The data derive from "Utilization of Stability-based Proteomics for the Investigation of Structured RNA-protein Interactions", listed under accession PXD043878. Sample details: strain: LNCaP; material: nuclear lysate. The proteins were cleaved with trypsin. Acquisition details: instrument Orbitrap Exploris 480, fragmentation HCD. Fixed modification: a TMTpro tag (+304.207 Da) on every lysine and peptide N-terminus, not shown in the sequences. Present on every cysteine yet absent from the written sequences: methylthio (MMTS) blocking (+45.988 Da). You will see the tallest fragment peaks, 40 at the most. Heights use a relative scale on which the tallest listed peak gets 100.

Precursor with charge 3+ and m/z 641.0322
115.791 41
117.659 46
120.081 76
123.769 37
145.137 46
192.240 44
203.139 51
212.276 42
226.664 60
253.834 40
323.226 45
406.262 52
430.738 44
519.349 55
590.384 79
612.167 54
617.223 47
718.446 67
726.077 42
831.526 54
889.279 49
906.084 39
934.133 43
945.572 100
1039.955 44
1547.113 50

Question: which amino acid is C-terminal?
A = alanine.

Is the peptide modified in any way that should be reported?
Modifications to report: none.

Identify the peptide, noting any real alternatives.
TLAQLNPESSLFIIA
Conf.: 99%
Competing matches: nothing close

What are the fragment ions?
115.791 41 n/a
117.659 46 n/a
120.081 76 F immonium
123.769 37 n/a
145.137 46 n/a
192.240 44 n/a
203.139 51 y2
212.276 42 n/a
226.664 60 n/a
253.834 40 n/a
323.226 45 n/a
406.262 52 b1
430.738 44 n/a
519.349 55 b2
590.384 79 b3
612.167 54 n/a
617.223 47 n/a
718.446 67 b4
726.077 42 n/a
831.526 54 b5
889.279 49 n/a
906.084 39 n/a
934.133 43 n/a
945.572 100 b6
1039.955 44 n/a
1547.113 50 n/a